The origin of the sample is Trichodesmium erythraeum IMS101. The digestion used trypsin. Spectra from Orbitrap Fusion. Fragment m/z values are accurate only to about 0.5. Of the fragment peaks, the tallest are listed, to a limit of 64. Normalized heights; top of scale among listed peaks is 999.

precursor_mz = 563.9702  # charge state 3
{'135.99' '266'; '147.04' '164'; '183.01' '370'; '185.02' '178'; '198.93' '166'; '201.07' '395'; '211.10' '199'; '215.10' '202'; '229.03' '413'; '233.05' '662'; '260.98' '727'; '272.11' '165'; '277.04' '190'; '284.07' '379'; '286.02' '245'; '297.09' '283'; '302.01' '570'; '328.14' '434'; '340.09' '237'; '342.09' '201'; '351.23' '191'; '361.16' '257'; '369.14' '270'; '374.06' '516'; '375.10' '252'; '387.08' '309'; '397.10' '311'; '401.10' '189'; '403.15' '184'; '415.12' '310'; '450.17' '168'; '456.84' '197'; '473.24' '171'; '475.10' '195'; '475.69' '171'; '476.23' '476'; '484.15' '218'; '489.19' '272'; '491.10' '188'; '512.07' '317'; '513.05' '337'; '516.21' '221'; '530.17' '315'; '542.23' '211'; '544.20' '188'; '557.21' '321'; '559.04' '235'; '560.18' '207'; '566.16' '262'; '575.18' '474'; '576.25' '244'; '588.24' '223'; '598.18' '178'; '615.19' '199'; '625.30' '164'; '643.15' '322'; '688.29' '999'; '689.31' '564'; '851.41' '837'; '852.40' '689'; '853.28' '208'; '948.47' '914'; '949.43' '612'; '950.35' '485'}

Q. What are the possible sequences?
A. EVEGDLVPYLVDLTK (99%)

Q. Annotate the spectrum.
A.
m/z 135.99: Y immonium
m/z 147.04: y1
m/z 201.07: a2
m/z 211.10: b2-H2O
m/z 229.03: b2
m/z 340.09: b3-H2O
m/z 361.16: y3
m/z 397.10: b4-H2O
m/z 415.12: b4
m/z 476.23: y4
m/z 530.17: b5
m/z 575.18: y5
m/z 615.19: a6
m/z 625.30: b6-H2O
m/z 643.15: b6
m/z 688.29: y6
m/z 689.31: y6 isotope
m/z 851.41: y7
m/z 948.47: y8
m/z 949.43: y8 isotope

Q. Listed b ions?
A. b2, b4, b5 and b6.